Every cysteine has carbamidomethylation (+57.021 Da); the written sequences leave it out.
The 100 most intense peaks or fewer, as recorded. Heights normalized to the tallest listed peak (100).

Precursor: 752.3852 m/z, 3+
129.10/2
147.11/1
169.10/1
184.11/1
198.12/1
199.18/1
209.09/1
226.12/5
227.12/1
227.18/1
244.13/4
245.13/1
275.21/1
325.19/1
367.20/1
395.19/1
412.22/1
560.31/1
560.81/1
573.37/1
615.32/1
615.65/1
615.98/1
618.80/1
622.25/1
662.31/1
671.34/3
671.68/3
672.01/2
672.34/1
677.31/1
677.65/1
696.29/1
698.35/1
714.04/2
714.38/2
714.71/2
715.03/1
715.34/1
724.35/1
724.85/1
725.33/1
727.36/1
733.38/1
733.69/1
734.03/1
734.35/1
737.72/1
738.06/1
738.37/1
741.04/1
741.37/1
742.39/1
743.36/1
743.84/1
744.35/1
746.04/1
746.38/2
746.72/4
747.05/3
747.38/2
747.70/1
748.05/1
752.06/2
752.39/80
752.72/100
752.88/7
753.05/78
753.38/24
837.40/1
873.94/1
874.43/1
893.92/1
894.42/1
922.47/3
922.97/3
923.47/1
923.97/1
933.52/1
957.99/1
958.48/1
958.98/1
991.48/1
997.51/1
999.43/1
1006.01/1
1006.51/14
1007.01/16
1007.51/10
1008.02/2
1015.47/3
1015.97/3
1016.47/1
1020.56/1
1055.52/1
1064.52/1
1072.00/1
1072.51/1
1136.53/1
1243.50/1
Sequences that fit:
1. DKPAPYTFTDVSSLCGLQKK - 99%
PTMs: only the fixed ones | Error: +1.5 ppm | Share of listed intensity explained: 93% | Bonds covered: 12 of 19 | Residues the ladder does not order: Y6-D10, S13-L14, G16-Q18
Interpreted peaks: 129.10 y1-H2O, 147.11 y1, 169.10 int PA, 226.12 b2-H2O, 227.12 b2-H2O isotope, 244.13 b2, 245.13 b2 isotope, 275.21 y2, 367.20 y6^2+, 395.19 b4-NH3, 412.22 b4, 560.31 y10^2+, 560.81 y10^2+ isotope, 573.37 y5, 671.34 y18^3+, 671.68 y18^3+ isotope, 672.01 y18^3+ 2nd isotope, 672.34 y18^3+ 3rd isotope, 714.04 y19^3+, 714.38 y19^3+ isotope, 714.71 y19^3+ 2nd isotope, 733.38 y13-NH3^2+, 746.38 prec-H2O^3+, 746.72 prec-NH3^3+, 747.05 prec-NH3^3+ isotope, 747.38 prec-NH3^3+ 2nd isotope, 752.39 prec^3+, 752.72 prec^3+ isotope, 753.05 prec^3+ 2nd isotope, 753.38 prec^3+ 3rd isotope, 873.94 y15^2+, 874.43 y15^2+ isotope, 922.47 y16^2+, 922.97 y16^2+ isotope, 923.47 y16^2+ 2nd isotope, 923.97 y16^2+ 3rd isotope, 933.52 y8, 957.99 y17^2+, 958.48 y17^2+ isotope, 958.98 y17^2+ 2nd isotope, 997.51 y18-H2O^2+, 1006.51 y18^2+, 1007.01 y18^2+ isotope, 1007.51 y18^2+ 2nd isotope, 1008.02 y18^2+ 3rd isotope, 1020.56 y9, 1136.53 b10

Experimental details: Frag. method: HCD. Sample: chemically synthesised peptides.